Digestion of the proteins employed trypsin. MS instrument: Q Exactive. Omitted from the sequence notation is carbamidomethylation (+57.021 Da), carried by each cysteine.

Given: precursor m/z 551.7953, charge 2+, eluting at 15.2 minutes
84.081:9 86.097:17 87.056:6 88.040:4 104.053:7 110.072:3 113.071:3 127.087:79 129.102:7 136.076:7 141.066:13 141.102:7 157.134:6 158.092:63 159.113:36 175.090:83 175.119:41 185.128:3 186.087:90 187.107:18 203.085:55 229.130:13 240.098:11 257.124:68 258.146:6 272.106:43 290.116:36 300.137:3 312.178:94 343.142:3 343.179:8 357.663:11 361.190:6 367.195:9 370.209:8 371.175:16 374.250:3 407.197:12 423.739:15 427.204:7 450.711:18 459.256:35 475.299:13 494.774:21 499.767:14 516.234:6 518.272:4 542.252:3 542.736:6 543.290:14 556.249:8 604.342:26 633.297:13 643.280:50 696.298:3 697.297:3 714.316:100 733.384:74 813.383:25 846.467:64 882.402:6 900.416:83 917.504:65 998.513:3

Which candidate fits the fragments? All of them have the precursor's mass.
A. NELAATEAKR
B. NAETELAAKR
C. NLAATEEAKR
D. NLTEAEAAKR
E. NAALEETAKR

E, peptide NAALEETAKR.

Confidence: 99%
Interpreted peaks:
b2 186.087
y6 733.384
b3 257.124
y8 917.504
y7 846.467
a2 158.092
y1 175.119
y8^2 459.256
y5 604.342
y9^2 494.774
immonium L/I 86.097
y7^2 423.739
a3 229.130
y4 475.299
b3-NH3 240.098
immonium K-NH3 84.081
y6^2 367.195
b4 370.209
a1 87.056
int(AL-CO) 157.134
y3 374.250
int(AL) 185.128